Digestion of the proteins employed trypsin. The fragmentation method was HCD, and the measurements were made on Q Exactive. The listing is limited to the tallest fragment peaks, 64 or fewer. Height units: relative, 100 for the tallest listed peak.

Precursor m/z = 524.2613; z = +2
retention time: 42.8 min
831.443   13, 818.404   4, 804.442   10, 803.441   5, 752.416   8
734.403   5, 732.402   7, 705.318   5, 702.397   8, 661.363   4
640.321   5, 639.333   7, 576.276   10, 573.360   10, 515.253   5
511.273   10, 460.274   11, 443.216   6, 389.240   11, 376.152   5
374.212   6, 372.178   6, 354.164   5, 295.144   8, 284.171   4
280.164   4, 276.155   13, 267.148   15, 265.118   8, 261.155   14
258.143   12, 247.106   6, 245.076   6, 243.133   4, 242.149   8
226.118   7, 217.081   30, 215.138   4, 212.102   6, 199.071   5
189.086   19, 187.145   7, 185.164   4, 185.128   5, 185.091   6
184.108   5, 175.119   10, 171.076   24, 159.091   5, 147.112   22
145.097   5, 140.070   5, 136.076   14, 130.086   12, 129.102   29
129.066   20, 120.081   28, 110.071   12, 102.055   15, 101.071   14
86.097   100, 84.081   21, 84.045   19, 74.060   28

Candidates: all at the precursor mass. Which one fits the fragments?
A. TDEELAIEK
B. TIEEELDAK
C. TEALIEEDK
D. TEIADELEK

A - TDEELAIEK. In terms of matched b and y ions, the counts are 8 for A, 2 for B, 1 for C and 3 for D.

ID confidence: 0.99
What each peak is: y1 +K at 147.112 | y2 +E at 276.155 | y3 +I at 389.240 | y4 +A at 460.274 | y5 +L at 573.360 | y6 +E at 702.397 | y7 +E at 831.443 | b2 +TD at 217.081 | y1-H2O at 129.102 | y1-NH3 at 130.086 | y2-H2O at 258.143 | b2-H2O at 199.071 | a1 at 74.060 | a2 at 189.086 | prec-H2O++ at 515.253 | int(EEL-H2O) at 354.164 | int(EEL) at 372.178 | int(EELA) at 443.216 | Imm-E-H2O at 84.045 | Imm-K-NH3 at 84.081 | Imm-L/I at 86.097 | Imm-E at 102.055